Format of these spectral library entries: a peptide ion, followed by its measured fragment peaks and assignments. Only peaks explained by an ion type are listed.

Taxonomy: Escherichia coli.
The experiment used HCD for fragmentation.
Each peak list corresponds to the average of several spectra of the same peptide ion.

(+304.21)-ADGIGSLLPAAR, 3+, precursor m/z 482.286
x=141.103 y=18 = int(PA-CO)
x=158.094 y=9 = y1-NH3
x=169.099 y=15 = int(PA)
x=175.120 y=38 = y1
x=207.628 y=17 = y4^2
x=229.131 y=8 = y2-NH3
x=240.136 y=25 = int(PAA)
x=305.212 y=14 = tag ion
x=317.196 y=12 = y3
x=376.249 y=17 = b1
x=397.222 y=18 = y4-NH3
x=414.250 y=100 = y4
x=491.278 y=33 = b2
x=527.335 y=27 = y5
x=548.300 y=65 = b3
x=633.391 y=7 = a4
x=640.421 y=8 = y6
x=661.384 y=10 = b4
x=718.405 y=13 = b5
x=784.474 y=22 = y8
x=787.428 y=19 = b6-H2O
x=805.439 y=12 = b6
Match confidence: very strong

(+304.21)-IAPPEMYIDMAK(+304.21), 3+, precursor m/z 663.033
x=104.054 y=41 = immonium M
x=136.076 y=100 = immonium Y
x=305.210 y=28 = tag ion
x=418.295 y=30 = b1
x=451.317 y=82 = y1
x=489.333 y=51 = b2
x=522.354 y=23 = y2
x=812.484 y=23 = b5
x=943.529 y=23 = b6
Match confidence: very strong

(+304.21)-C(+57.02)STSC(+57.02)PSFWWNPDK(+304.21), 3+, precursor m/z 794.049
x=133.044 y=7 = immonium C(cam)
x=159.093 y=100 = immonium W
x=305.212 y=18 = tag ion
x=332.204 y=10 = y3^2
x=451.318 y=43 = y1
x=465.244 y=11 = b1
x=566.349 y=10 = y2
x=663.400 y=44 = y3
x=740.360 y=7 = b4
x=777.444 y=13 = y4
x=900.389 y=19 = b5
x=1066.465 y=9 = b7-H2O
x=1084.474 y=7 = b7
x=1231.547 y=13 = b8
Match confidence: very strong

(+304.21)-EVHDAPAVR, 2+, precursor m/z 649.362
x=110.072 y=26 = immonium H
x=175.120 y=60 = y1
x=305.211 y=18 = tag ion
x=393.209 y=11 = b4^2
x=425.253 y=10 = y4-NH3
x=428.727 y=11 = b5^2
x=434.254 y=72 = b1
x=442.279 y=16 = y4
x=513.318 y=100 = y5
x=533.324 y=23 = b2
x=628.346 y=14 = y6
x=765.403 y=22 = y7
x=785.411 y=30 = b4
x=864.474 y=24 = y8
Match confidence: very strong

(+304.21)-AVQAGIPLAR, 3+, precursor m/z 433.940
x=101.072 y=35 = immonium Q
x=158.094 y=14 = y1-NH3
x=175.120 y=55 = y1
x=305.211 y=24 = tag ion
x=359.243 y=14 = y3
x=376.251 y=100 = b1
x=439.270 y=17 = y4-NH3
x=456.296 y=72 = y4
x=475.319 y=39 = b2
x=603.378 y=19 = b3
x=626.404 y=20 = y6
x=697.440 y=19 = y7
x=731.438 y=16 = b5
Match confidence: very strong

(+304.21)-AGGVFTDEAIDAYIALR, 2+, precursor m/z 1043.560
x=136.077 y=43 = immonium Y
x=175.120 y=69 = y1
x=305.211 y=40 = tag ion
x=376.249 y=91 = b1
x=433.271 y=24 = b2
x=490.293 y=41 = b3
x=561.368 y=24 = a4
x=589.363 y=41 = b4
x=706.430 y=100 = y6
x=952.505 y=18 = b7
x=1005.578 y=15 = y9
x=1134.625 y=37 = y10
x=1350.691 y=16 = y12
x=1497.767 y=25 = y13
x=1710.894 y=38 = y16
Match confidence: very strong